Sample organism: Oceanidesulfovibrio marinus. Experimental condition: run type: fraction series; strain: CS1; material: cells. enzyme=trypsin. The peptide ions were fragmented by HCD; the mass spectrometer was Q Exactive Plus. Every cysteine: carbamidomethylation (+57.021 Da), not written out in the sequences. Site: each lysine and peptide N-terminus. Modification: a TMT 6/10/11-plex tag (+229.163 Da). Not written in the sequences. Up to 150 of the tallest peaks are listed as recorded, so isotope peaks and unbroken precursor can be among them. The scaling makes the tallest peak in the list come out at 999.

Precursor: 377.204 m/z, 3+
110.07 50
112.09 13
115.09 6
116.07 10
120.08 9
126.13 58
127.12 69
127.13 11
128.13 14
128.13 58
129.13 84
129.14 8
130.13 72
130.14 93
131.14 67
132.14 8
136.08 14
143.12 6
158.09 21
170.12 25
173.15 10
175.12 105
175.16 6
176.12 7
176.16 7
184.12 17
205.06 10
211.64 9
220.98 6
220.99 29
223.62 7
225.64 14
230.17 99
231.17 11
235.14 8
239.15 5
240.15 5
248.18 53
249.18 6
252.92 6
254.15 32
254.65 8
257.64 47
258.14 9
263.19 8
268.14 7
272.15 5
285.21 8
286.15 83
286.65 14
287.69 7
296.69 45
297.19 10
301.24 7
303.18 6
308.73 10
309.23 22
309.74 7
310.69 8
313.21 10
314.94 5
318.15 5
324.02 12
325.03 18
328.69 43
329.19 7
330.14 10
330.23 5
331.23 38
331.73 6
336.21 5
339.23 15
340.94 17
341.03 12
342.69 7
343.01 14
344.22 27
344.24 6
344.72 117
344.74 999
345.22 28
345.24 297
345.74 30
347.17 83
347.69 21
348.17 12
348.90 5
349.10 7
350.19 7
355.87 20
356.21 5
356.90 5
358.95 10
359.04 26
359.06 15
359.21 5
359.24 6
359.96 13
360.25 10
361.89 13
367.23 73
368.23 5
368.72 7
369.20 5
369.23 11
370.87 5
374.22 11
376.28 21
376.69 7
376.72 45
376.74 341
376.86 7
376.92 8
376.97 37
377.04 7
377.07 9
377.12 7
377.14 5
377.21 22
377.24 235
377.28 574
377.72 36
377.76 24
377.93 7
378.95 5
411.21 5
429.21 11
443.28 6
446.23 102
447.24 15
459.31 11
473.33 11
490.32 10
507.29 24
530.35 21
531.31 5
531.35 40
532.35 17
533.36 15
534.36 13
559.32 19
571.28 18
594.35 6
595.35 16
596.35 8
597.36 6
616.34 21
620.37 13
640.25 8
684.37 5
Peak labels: imm. H = 110.07, imm. R-NH3 = 112.09, tag reporter = 126.13, tag reporter = 127.12, tag reporter = 127.13, tag reporter = 128.13, tag reporter = 128.13, tag reporter = 129.13, tag reporter = 129.14, tag reporter = 130.13, tag reporter = 130.14, tag reporter = 131.14, tag reporter iso1 = 132.14, y1-NH3 = 158.09, y1 = 175.12, y1 iso1 = 176.12, b1^2 = 184.12, y4^2 = 223.62, whole tag = 230.17, whole tag iso1 = 231.17, b2^2 = 257.64, b2^2 iso1 = 258.14, b3^2 = 286.15, b3^2 iso1 = 286.65, int M[+15.9949]GL = 318.15, y3-NH3 = 330.14, a1 = 339.23, b4^2 = 342.69, y3 = 347.17, y3 iso1 = 348.17, precursor-CH4SO^3 = 355.87, precursor-CH4SO^3 iso1 = 356.21, b1 = 367.23, b1 iso1 = 368.23, y4-NH3 = 429.21, y4 = 446.23, y4 iso1 = 447.24, b3-CH4SO = 507.29, y5 = 559.32, b3 = 571.28, y6 = 616.34, b4-CH4SO = 620.37, b4 = 684.37
Rank 1: HM[+15.9949]GLVGDR
Conf.: 99%
Formula: C44[13C]4H81N14[15N]O14S
Monoisotopic mass: 1128.5913 Da
Protein match: Cobyrinate a,c-diamide synthase (cbiA, A0ABX6NJ58)
Location: 199-206
Protein's organism: Oceanidesulfovibrio marinus
Order taken from the database: G6-D7